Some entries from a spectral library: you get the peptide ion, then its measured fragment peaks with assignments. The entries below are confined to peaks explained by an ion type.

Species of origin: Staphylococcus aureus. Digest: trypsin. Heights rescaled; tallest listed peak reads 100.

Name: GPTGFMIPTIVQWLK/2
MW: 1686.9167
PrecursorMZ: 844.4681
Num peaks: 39
120.08 8 immonium F
127.09 10 a2
129.10 4 y1-H2O
147.11 5 y1
155.08 9 b2
159.09 5 immonium W
181.10 4 internal PT-H2O
199.11 4 internal PT
228.13 5 a3
238.12 9 b3-H2O
256.13 11 b3
260.20 5 y2
312.19 4 internal IPT
313.15 6 b4
336.14 6 internal GFM
411.26 5 internal PTIV
414.21 6 internal VQW
432.22 12 a5
442.21 8 b5-H2O
446.28 11 y3
460.22 9 b5
539.32 12 internal PTIVQ
557.31 4 y4-NH3
563.26 7 a6
574.33 11 y4
591.26 16 b6
673.40 8 y5
676.35 14 a7
686.33 8 b7-H2O
704.34 9 b7
725.40 10 internal PTIVQW
786.49 4 y6
887.53 4 y7
984.59 100 y8
1097.67 20 y9
1228.71 22 y10
1375.78 6 y11
1432.81 10 y12
1533.86 4 y13
ID confidence: 0.99

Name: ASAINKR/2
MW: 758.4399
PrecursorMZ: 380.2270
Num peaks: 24
60.05 8 immonium S
84.08 6 immonium K-NH3
86.10 33 immonium L/I
112.09 5 immonium R-NH3
131.08 60 a2
141.07 10 b2-H2O
157.13 17 internal AI-CO
159.08 54 b2
175.12 22 y1
185.13 5 internal AI
212.10 37 b3-H2O
230.11 9 b3
265.68 16 y4++
301.19 66 y5++
303.22 10 y2
335.70 6 y6-H2O++
336.20 4 y6-NH3++
344.71 100 y6++
371.22 9 precursor-H2O++
400.23 5 y3-NH3
417.26 57 y3
530.34 36 y4
601.38 38 y5
688.41 6 y6
ID confidence: 0.99

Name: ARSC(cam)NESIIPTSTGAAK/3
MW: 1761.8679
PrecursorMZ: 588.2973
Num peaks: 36
129.10 4 y1-H2O
147.11 2 y1
171.11 4 internal PT-CO
181.10 2 internal PT-H2O
199.11 3 internal PT
201.12 2 y2-NH3
218.15 1 y2
228.15 2 b2
289.19 2 y3
346.21 5 y4
359.65 4 b6++
366.70 29 y8++
394.16 10 b7-H2O++
403.16 4 b7++
423.24 3 y9++
444.21 1 internal NESI
447.26 5 y5
450.71 2 b8-H2O++
459.71 3 b8++
515.25 6 internal PTSTGA
534.29 12 y6
617.33 2 y7-H2O
635.34 14 y7
714.38 6 y8-H2O
718.29 8 b6
732.39 100 y8
787.32 19 b7-H2O
805.33 27 b7
845.47 10 y9
890.42 27 a8
900.40 2 b8-H2O
901.39 2 b8-NH3
918.41 57 b8
958.56 2 y10
1003.50 10 a9
1031.50 11 b9
ID confidence: 0.99

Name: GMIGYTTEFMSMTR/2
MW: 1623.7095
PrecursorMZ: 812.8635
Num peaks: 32
120.08 3 immonium F
136.08 21 immonium Y
161.07 19 a2
171.11 5 internal IG
175.12 9 y1
189.07 30 b2
193.10 5 internal GY-CO
221.09 4 internal GY
237.12 4 internal YT-CO
265.12 3 internal YT
276.17 6 y2
302.15 7 b3
304.13 3 internal GYT-H2O
322.14 4 internal GYT
331.18 5 a4
359.17 12 b4
407.21 6 y3
477.22 5 y4-NH3
494.24 31 y4
522.24 4 b5
625.28 20 y5
653.29 3 y11-H2O++
709.83 3 y12-H2O++
772.35 43 y6
901.39 31 y7
984.43 3 y8-H2O
1002.44 55 y8
1103.49 99 y9
1266.55 33 y10
1305.57 9 y11-H2O
1323.58 100 y11
1436.66 12 y12
ID confidence: 0.99

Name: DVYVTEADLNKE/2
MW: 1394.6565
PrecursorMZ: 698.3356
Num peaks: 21
136.08 100 immonium Y
187.11 55 a2
215.10 40 b2
235.14 35 internal VY-CO
243.14 9 internal NK
263.14 14 internal VY
276.16 14 y2
364.19 5 internal YVT
373.17 6 y3-NH3
378.17 56 b3
390.20 16 y3
417.16 6 internal TEAD
477.23 7 b4
503.28 9 y4
618.31 10 y5
689.34 22 y6
818.39 13 y7
902.42 10 y8-NH3
919.44 61 y8
1018.51 25 y9
1181.56 17 y10
ID confidence: 0.99